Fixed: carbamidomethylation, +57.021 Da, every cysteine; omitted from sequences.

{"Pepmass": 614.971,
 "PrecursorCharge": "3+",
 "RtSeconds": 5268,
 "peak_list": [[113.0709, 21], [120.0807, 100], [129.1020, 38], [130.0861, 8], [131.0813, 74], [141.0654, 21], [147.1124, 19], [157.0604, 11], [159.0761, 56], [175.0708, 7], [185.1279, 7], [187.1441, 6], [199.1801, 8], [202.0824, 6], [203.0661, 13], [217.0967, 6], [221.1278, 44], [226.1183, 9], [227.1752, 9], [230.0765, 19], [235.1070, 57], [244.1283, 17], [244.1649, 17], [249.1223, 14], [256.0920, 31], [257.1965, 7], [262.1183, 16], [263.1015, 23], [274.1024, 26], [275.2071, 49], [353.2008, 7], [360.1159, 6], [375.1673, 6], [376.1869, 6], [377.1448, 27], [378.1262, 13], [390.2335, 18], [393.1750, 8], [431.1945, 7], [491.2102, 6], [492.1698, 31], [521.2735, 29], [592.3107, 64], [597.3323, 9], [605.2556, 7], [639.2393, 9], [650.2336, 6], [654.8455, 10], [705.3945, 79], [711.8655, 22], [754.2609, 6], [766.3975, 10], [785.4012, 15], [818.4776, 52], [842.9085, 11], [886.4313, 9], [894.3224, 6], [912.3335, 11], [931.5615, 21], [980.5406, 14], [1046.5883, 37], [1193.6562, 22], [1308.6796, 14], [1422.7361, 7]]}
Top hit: ASDFNDFDIILAMDKK (99%)
Modified residues: none; Molecular formula: C82H127N19O27S; Calculated monoisotopic mass: 1841.8870 Da; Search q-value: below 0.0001; Precursor neutral mass: 1841.891 Da
What each peak is: 120.0807 is immonium F, 129.1020 is y1-H2O, 130.0861 is y1-NH3, 131.0813 is a2, 141.0654 is b2-H2O, 147.1124 is y1, 159.0761 is b2, 175.0708 is internal SD-CO, 185.1279 is internal LA, 199.1801 is internal II-CO, 202.0824 is internal ND-CO, 203.0661 is internal SD, 227.1752 is internal II, 230.0765 is internal ND, 235.1070 is internal DF-CO, 244.1283 is internal DK, 256.0920 is b3-H2O, 257.1965 is y2-H2O, 262.1183 is internal FN, 263.1015 is internal DF, 274.1024 is b3, 275.2071 is y2, 353.2008 is y6(2+), 375.1673 is internal MDK, 376.1869 is internal FDI, 377.1448 is internal DFN, 378.1262 is internal DFD, 390.2335 is y3, 431.1945 is internal LAMD, 491.2102 is internal DFDI, 492.1698 is internal DFND, 521.2735 is y4, 592.3107 is y5, 597.3323 is y10(2+), 650.2336 is b6, 654.8455 is y11(2+), 705.3945 is y6, 711.8655 is y12(2+), 785.4012 is y13(2+), 818.4776 is y7, 842.9085 is y14(2+), 886.4313 is y15(2+), 894.3224 is b8-H2O, 912.3335 is b8, 931.5615 is y8, 1046.5883 is y9, 1193.6562 is y10, 1308.6796 is y11, 1422.7361 is y12

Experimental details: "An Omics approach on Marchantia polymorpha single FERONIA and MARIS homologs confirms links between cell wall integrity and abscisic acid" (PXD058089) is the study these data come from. Sample origin: Marchantia polymorpha. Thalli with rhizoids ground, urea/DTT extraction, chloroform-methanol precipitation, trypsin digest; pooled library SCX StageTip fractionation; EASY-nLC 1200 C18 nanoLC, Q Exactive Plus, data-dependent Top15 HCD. Sample conditions: run type: fraction series; material: thallus with rhizoids; pooled conditions: Tak-1, Tak-2, Mpfer-1, Mpmri-1; extract: strong cation exchange fractionation; fraction: SCX fraction 8. The sample was digested using trypsin. Mass spectrometer: Q Exactive Plus. Fragmentation method: HCD.